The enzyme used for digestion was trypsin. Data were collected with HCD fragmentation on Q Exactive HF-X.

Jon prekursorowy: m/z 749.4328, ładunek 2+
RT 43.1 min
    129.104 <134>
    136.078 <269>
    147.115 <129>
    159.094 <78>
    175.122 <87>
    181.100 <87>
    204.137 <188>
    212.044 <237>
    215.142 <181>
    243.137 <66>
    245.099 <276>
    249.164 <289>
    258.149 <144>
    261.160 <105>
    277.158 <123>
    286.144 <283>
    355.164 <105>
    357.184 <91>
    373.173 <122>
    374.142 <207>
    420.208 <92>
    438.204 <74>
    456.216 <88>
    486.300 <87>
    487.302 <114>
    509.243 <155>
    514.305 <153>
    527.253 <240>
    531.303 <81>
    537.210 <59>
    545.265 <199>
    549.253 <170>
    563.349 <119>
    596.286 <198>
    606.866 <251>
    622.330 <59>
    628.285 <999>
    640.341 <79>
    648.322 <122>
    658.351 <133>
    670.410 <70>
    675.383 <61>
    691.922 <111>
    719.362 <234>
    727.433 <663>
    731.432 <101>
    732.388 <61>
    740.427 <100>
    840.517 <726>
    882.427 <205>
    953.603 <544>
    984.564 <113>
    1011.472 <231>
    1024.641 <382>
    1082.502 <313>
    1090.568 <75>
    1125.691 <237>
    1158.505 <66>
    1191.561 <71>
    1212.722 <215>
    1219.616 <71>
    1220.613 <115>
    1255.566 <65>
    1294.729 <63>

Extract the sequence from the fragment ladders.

With m/z 749.4328 and charge 2+, the precursor has a neutral mass of 1496.851 Da.

y-ion ladder, read starting at the C-terminus, from H2O plus a proton (19.018):
y1 147.115: +128.097 = K
y2 204.137: +57.022 = G
y ion 514.305: +310.168 = an unresolved gap
y ion 670.410: +156.105 = R
y ion 727.433: +57.023 = G
y ion 840.517: +113.084 = L/I
y ion 953.603: +113.086 = L/I
y ion 1024.641: +71.038 = A
y ion 1125.691: +101.050 = T
y ion 1212.722: +87.031 = S
From: last y ion; to: whole peptide (MH+); difference: 285.14 = perhaps E + R, or V + W (order unknown)

b series (read from the N-terminus; start 1.007, a proton):
b ion 286.144: +285.137 = perhaps E + R, or V + W (order unknown)
b ion 545.265: +259.121 = perhaps K + M (order unknown)
b ion 658.351: +113.086 = L/I
b ion 984.564: +326.213 = an unresolved gap
b ion 1294.729: +310.165 = an unresolved gap
From the last b ion up to MH+ less water: 185.12 = perhaps G + K (order unknown)

Partial sequence: [gap 285.137]STALLGR[gap 310.165]GK. L = Leu or Ile.

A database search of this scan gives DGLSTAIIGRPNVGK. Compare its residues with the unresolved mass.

Gap 285.137 -> DGL (285.132)
Gap 310.165 -> PNV (310.164)
The whole peptide comes to 1496.831 Da, against 1496.851 measured.

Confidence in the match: very strong
Fragment matches:
129.10 y(1)-H2O
147.12 y(1)
204.14 y(2)
258.15 a(3)
286.14 b(3)
355.16 b(4)-H2O
456.22 b(5)-H2O
514.31 y(5)
527.25 b(6)-H2O
545.27 b(6)
563.35 y(11)++
606.87 y(12)++
640.34 b(7)-H2O
658.35 b(7)
670.41 y(6)
691.92 y(14)++
727.43 y(7)
740.43 precursor-H2O++
840.52 y(8)
953.60 y(9)
984.56 b(10)
1024.64 y(10)
1125.69 y(11)
1212.72 y(12)
1294.73 b(13)
Probably co-isolated: ELPM[Oxidation]EYAVEMNR, 2+, precursor 749.35. Ions: y(1) 175.12, b(2) 243.14, y(3) 420.21, y(4) 549.25, y(5) 648.32, y(6) 719.36, y(7) 882.43, y(8) 1011.47, y(9) 1158.51, y(10) 1255.57